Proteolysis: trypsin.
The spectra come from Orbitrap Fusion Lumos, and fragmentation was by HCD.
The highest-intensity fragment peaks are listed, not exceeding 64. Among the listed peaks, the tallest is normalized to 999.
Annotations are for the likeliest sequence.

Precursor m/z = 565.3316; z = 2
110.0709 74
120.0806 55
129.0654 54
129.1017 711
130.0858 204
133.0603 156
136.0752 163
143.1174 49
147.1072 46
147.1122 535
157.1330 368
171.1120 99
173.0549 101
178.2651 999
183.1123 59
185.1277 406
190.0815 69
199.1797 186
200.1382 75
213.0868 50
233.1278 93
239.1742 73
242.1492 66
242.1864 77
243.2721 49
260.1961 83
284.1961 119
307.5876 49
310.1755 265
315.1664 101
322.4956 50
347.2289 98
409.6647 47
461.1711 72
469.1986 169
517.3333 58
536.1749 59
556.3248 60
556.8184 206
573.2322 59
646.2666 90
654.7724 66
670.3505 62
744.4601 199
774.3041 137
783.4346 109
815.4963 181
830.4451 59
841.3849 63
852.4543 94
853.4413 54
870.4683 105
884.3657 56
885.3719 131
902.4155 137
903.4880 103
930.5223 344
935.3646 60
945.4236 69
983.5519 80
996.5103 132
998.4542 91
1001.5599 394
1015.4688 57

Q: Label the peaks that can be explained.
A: y1 at 147.1122, y2 at 260.1961, y3 at 347.2289, y5 at 517.3333, y8 at 744.4601, y9 at 815.4963, y10 at 930.5223, y11 at 1001.5599, b2 at 200.1382, b3 at 315.1664, b8 at 670.3505, b9 at 783.4346, b10 at 870.4683, b11 at 983.5519, y1-18 at 129.1017, y1-17 at 130.0858, y2-18 at 242.1864, b2-17 at 183.1123, b10-18 at 852.4543, b10-17 at 853.4413, p-18^2+ at 556.3248, p-17^2+ at 556.8184, int LGI at 284.1961

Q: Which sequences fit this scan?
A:
- KADAGGLGISIK (prob. 99%)

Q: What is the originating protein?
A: Alpha-1-syntrophin (CDK5RAP1, A0A8I5N6C2, Papio anubis), residues 92 to 103.

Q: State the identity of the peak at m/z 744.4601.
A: Peak m/z 744.4601 -> y8: the last 8 residues (GGLGISIK), charge 1+.

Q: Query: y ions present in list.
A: y1, y2, y3, y5, y8, y9, y10 and y11.

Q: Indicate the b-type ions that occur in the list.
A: b2, b3, b8, b9, b10 and b11.